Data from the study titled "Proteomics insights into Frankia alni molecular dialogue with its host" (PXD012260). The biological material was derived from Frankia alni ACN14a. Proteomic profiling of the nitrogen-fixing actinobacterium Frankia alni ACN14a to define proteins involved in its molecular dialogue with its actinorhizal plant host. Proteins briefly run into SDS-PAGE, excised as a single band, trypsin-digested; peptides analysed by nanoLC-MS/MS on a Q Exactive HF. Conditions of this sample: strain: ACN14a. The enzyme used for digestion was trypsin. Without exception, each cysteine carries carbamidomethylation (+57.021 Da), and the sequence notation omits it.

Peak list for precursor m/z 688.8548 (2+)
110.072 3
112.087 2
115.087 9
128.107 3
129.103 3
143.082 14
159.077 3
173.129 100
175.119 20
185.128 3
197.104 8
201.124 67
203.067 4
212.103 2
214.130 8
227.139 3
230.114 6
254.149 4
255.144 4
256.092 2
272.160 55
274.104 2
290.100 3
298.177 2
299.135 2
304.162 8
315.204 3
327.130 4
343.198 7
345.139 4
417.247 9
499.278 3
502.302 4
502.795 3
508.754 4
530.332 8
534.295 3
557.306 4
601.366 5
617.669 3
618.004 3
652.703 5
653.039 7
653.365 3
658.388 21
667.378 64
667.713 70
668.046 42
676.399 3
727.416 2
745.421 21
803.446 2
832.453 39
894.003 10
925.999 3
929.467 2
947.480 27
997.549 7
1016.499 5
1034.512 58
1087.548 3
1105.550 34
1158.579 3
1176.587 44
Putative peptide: SIAASDSSGALLER (99%)
Modified residues: none
Theoretical neutral mass: 1375.6943 Da
Precursor mass error: +0.5 ppm
Explained intensity: 68%
Bonds covered: 12 of 13
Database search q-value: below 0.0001
Protein: Transcriptional activator protein traR (FRAAL6620, Q0RBE3)
Position in protein: 58-71
Species: Frankia alni
Ion assignments:
112.087	R-NH3 immonium
115.087	int(AA-CO)
143.082	int(AA)
159.077	int(AS)
173.129	a2
175.119	y1
185.128	int(IA)
201.124	b2
203.067	int(SD)
212.103	int(AAS-H2O)
230.114	int(AAS)
254.149	b3-H2O
256.092	int(ASD-H2O)
272.160	b3
274.104	int(ASD)
290.100	int(SDS)
304.162	y2
315.204	a4
343.198	b4
345.139	int(AASD)
417.247	y3
508.754	y10-H2O²⁺
530.332	y4
601.366	y5
658.388	y6
727.416	y7-H2O
745.421	y7
832.453	y8
929.467	y9-H2O
947.480	y9
1016.499	y10-H2O
1034.512	y10
1087.548	y11-H2O
1105.550	y11
1158.579	y12-H2O
1176.587	y12